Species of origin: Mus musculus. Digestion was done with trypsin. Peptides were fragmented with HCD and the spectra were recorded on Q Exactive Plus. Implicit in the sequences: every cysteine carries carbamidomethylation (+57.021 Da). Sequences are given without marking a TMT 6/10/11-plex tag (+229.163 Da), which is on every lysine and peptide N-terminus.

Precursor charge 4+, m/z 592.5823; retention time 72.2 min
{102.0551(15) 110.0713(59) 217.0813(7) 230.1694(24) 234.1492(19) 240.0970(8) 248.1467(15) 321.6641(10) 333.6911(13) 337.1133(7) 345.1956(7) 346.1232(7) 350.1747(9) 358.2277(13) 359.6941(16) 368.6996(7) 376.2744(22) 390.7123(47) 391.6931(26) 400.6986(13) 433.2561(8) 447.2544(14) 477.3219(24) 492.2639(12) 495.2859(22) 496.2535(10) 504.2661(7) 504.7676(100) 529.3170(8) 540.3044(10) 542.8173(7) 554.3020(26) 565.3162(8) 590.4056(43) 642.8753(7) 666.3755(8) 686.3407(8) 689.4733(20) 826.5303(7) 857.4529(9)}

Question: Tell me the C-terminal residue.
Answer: That is lysine (K).

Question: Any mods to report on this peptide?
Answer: Yes, it has oxidation on M3.

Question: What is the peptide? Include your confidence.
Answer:
1. QHM(+15.99)GTLLSEEVAHVLTK [secure]

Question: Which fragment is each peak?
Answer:
ion	m/z
y1	376.27
y2	477.32
y3	590.41
y4	689.47
y5	826.53
b1	358.23
b2	495.29
b2(2+)	248.15
b3(2+)	321.66
b4(2+)	350.17
b5(2+)	400.70
b10(2+)	686.34
b5-H2O(2+)	391.69
internal-SE	217.08
internal-SEE	346.12
Imm-E	102.06
Imm-H	110.07
cleaved tag	230.17

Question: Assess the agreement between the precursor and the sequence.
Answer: Calculation gives m/z 592.5831, hence an error of -1.4 ppm.